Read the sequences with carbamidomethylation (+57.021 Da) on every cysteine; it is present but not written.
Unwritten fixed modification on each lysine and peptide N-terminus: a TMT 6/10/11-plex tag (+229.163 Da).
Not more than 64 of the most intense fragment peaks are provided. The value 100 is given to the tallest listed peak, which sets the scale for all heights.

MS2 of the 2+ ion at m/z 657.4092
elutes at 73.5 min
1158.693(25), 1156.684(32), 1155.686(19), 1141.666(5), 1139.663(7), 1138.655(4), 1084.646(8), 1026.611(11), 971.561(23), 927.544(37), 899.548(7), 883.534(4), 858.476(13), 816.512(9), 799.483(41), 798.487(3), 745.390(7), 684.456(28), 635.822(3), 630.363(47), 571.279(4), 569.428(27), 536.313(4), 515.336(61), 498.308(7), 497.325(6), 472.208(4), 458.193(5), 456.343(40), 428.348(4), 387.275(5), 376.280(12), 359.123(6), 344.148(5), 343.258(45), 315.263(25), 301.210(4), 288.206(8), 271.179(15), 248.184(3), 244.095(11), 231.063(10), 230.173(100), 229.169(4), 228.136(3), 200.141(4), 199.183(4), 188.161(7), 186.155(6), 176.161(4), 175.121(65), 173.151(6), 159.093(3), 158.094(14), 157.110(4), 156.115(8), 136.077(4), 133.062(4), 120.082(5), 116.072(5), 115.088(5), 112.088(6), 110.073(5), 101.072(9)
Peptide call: LLIDDQVLR
Conf.: firm, 99%
PTMs: only the fixed ones
Chemical formula: C56[13C]4H105N14[15N]O17
Explained intensity: 76%
Observed mass: 1312.804 Da
Assigned peaks:
101.072,immonium Q
112.088,immonium R-NH3
157.110,y1-H2O
158.094,y1-NH3
175.121,y1
200.141,internal QV-CO
228.136,internal QV
230.173,cleaved tag
231.063,internal DD
244.095,internal DQ
271.179,y2-NH3
288.206,y2
315.263,a1
343.258,b1
344.148,internal IDD
359.123,internal DDQ
387.275,y3
428.348,a2
456.343,b2
458.193,internal DDQV
472.208,internal IDDQ
497.325,y4-H2O
498.308,y4-NH3
515.336,y4
569.428,b3
630.363,y5
684.456,b4
745.390,y6
799.483,b5
858.476,y7
899.548,a6
927.544,b6
971.561,y8
1026.611,b7

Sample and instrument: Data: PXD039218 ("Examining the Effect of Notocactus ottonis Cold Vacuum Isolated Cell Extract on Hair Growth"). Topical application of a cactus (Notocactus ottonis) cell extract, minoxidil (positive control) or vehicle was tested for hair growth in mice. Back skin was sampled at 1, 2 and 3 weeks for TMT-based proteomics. Conditions of this sample: organism: Mus musculus; material: skin; treatment: vehicle (propylene glycol, ethanol, water); time: 1 week; fraction: 4. The protease used was trypsin. Setup: Q Exactive, HCD.